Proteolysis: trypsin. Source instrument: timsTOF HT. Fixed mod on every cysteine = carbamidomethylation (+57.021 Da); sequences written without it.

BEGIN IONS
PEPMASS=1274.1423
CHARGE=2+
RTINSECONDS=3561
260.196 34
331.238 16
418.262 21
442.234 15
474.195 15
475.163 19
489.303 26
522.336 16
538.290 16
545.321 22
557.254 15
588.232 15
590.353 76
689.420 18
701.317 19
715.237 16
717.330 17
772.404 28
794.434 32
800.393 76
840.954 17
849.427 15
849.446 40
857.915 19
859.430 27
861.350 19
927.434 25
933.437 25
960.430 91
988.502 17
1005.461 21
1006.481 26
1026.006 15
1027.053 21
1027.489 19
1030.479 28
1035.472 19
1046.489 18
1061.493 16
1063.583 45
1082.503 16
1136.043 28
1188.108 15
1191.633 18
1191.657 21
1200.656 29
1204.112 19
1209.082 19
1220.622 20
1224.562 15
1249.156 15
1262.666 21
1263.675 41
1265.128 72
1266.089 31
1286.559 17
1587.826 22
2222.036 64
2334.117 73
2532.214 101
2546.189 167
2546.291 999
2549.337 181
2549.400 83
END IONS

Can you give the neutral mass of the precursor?
2546.270 Da, from (m/z − 1.00728) × 2.

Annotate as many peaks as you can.
* 260.196 = y2
* 331.238 = y3
* 418.262 = y4
* 475.163 = internal-DMNN
* 489.303 = y5
* 590.353 = y6
* 689.420 = y7
* 772.404 = a7
* 794.434 = y15++
* 800.393 = b7
* 849.446 = y8
* 960.430 = b8
* 988.502 = y18++
* 1063.583 = y10
* 1191.633 = y11
* 1209.082 = y22-NH3++
* 1262.666 = y12
* 1265.128 = parent-H2O++
* 1587.826 = y15
* 2222.036 = y20

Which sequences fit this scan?
IVLDMNNCPDIAQTLCVTASALK
Certainty: 99%
Next best: n/a

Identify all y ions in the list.
y2, y3, y4, y5, y6, y7, y8, y10, y11, y12, y15, y18 and y20.